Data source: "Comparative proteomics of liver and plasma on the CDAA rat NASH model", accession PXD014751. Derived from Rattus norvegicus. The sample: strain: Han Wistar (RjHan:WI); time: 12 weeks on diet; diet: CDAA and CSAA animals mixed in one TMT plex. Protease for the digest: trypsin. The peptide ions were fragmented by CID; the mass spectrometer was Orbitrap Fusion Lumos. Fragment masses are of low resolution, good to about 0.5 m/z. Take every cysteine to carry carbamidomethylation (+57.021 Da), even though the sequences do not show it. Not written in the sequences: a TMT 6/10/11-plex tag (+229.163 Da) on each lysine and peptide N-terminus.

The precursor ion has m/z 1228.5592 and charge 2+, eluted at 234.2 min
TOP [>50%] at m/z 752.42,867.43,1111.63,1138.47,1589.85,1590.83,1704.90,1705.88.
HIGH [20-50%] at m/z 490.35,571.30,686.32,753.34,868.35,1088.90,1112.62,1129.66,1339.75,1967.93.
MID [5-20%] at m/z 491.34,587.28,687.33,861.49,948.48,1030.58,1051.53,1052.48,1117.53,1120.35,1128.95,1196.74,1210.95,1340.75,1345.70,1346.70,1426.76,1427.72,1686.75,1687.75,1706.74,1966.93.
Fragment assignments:
  752.42 y7+
  867.43 y8+ +D
  1030.58 y9+ +Y
  1117.53 y10+ +S
  1345.70 y12+ +ID
  1966.93 y17+
  490.35 b2+ +FL
  587.28 b3+ +P
  861.49 b5+ +CN
  948.48 b6+ +S
  1111.63 b7+ +Y
  1339.75 b9+ +ID
  1426.76 b10+ +S
  1589.85 b11+ +Y
  1704.90 b12+ +D
  1686.75 b12-H2O+
  1687.75 b12-NH3+
  1196.74 a8+
  491.34 b2+ isotope
  753.34 y7+ isotope
  868.35 y8+ isotope
  1112.62 b7+ isotope
  1340.75 b9+ isotope
  1346.70 y12+ isotope
  1427.72 b10+ isotope
  1590.83 b11+ isotope
ID: FLPCNSYIDSYDPSTGEVY
Probability correct: 99%
Calculated monoisotopic mass: 2455.1092 Da
Precursor mass error: -2.2 ppm
Bond coverage: 9 of 18
Neutral mass: 2455.104 Da
Cleavage: one end was not made by the enzyme